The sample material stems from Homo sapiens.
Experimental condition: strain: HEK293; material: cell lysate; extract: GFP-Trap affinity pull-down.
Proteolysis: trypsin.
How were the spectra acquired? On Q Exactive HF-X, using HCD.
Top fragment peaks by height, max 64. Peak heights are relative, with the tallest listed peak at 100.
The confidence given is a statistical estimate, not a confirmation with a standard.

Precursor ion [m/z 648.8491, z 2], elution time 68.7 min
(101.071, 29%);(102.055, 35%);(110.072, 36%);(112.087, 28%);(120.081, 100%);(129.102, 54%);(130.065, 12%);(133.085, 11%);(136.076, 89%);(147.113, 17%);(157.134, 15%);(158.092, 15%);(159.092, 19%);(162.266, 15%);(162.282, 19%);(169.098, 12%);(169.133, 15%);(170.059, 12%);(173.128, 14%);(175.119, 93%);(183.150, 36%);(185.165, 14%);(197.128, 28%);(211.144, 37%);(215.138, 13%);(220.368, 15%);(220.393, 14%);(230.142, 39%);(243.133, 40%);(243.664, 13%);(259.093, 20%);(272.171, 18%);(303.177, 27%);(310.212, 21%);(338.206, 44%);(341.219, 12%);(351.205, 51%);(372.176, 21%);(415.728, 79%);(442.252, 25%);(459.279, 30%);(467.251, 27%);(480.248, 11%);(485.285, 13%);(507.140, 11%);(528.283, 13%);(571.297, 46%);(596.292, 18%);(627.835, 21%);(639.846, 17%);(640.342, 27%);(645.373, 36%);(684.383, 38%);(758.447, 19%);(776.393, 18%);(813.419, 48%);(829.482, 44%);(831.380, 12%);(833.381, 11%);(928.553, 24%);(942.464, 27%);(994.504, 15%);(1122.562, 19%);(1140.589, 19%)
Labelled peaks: [(175.119, "y1"), (303.177, "y2"), (459.279, "y3"), (351.205, "y5^2+"), (415.728, "y6^2+"), (480.248, "y7^2+"), (338.206, "b3"), (467.251, "b4"), (596.292, "b5"), (158.092, "y1-17"), (442.252, "y3-17"), (571.297, "y4-17"), (684.383, "y5-17"), (813.419, "y6-17"), (942.464, "y7-17"), (528.283, "y8-17^2+"), (197.128, "a2"), (310.212, "a3"), (639.846, "precursor-18^2+"), (640.342, "precursor-17^2+"), (215.138, "int. LE-28"), (243.133, "int. LE"), (259.093, "int. EE"), (372.176, "int. LEE"), (101.071, "imm. Q"), (102.055, "imm. E"), (112.087, "imm. R-17")]
Possible identities:
  (pyro)-QLLEELERQR	high
Mods: cyclisation to pyroglutamate on the N-terminus | Chemical formula: C55H93N17O19 | Monoisotopic mass: 1295.6834 Da | Intensity explained: 49% | Protein match: Arginine and glutamate-rich protein 1 (ARGLU1, Q9NWB6) | Position in protein: 171-180 | Residues the ladder does not order: Q1-L3, L6-E7